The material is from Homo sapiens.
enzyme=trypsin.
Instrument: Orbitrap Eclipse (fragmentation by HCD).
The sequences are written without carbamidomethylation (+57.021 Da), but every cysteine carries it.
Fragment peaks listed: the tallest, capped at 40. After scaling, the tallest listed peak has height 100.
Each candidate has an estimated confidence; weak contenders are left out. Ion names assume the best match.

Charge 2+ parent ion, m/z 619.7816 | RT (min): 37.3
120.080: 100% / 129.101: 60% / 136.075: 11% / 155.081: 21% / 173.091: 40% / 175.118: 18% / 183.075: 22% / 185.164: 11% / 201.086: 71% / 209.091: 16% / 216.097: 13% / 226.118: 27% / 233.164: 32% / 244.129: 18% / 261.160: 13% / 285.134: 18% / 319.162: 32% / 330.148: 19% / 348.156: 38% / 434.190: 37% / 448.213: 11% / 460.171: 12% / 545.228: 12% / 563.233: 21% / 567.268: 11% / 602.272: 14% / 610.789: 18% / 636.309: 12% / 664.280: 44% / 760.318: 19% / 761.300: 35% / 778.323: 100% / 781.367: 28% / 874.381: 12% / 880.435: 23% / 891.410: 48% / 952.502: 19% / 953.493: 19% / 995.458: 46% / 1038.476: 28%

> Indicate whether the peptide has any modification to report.
Negative.

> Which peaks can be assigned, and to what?
120.080 is immonium F; 173.091 is a2; 183.075 is b2-H2O; 201.086 is b2; 216.097 is int NT; 233.164 is int FL-CO; 244.129 is int DK; 261.160 is int FL; 319.162 is y3; 330.148 is b3-H2O; 348.156 is b3; 434.190 is y4; 460.171 is int NTED; 563.233 is y5; 664.280 is y6; 760.318 is y7-H2O; 761.300 is y7-NH3; 778.323 is y7; 874.381 is y8-NH3; 891.410 is y8; 1038.476 is y9

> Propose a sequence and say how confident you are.
1) EAFLNTEDKGD, high

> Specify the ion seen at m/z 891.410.
Peak at m/z 891.410, assigned y8: the last 8 residues (LNTEDKGD), charge 1+.

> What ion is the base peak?
m/z 120.080 is identified as immonium F, representing the immonium ion of phenylalanine.

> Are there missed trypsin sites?
Count: 1. Location: after K9.